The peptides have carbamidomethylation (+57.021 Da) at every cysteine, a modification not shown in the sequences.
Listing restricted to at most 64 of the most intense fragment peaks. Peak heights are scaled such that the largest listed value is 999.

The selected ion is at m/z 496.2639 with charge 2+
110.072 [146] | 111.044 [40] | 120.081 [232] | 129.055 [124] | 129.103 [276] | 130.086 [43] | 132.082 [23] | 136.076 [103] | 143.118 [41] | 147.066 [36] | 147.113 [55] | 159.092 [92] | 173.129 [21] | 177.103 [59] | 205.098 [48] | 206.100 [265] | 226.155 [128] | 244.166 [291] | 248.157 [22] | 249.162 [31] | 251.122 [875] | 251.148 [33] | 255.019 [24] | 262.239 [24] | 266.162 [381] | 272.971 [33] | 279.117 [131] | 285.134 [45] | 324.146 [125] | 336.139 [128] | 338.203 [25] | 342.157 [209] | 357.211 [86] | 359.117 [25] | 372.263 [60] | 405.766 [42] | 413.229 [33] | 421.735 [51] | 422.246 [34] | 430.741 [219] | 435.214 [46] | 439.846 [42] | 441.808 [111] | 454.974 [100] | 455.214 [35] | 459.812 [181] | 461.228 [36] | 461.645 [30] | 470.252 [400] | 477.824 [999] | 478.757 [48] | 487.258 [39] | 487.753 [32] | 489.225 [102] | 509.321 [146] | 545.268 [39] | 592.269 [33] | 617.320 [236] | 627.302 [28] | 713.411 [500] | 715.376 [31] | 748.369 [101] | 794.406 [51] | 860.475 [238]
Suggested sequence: MFGFHKPK
Est. probability: 99%
Other candidates: none
PTMs: none
Formula: C48H70N12O9S
Monoisotopic mass: 990.5109 Da
Mass error: +2.3 ppm
Explained intensity: 61%
From protein: SIN3-HDAC complex-associated factor (SINHCAF, Q9NP50)
Residues: 1-8
Measured neutral mass: 990.513 Da
Peak identities:
m/z 251.122: a2
m/z 713.411: y6
m/z 470.252: GFHK internal
m/z 266.162: HK internal
m/z 244.166: y2
m/z 129.103: y1-H2O
m/z 860.475: y7
m/z 120.081: imm(F)
m/z 430.741: y7²⁺
m/z 342.157: GFH internal
m/z 509.321: y4
m/z 110.072: imm(H)
m/z 279.117: b2
m/z 226.155: y2-H2O
m/z 336.139: b3
m/z 489.225: FGFH internal
m/z 748.369: b6
m/z 357.211: y6²⁺
m/z 372.263: y3
m/z 177.103: FG-CO internal
m/z 147.113: y1
m/z 205.098: FG internal
m/z 285.134: FH internal
m/z 130.086: y1-NH3
m/z 487.258: precursor-H2O²⁺
m/z 413.229: FHK internal
m/z 487.753: precursor-NH3²⁺

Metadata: The sample was prepared from Homo sapiens. The protease here was trypsin. Dissociation method: HCD.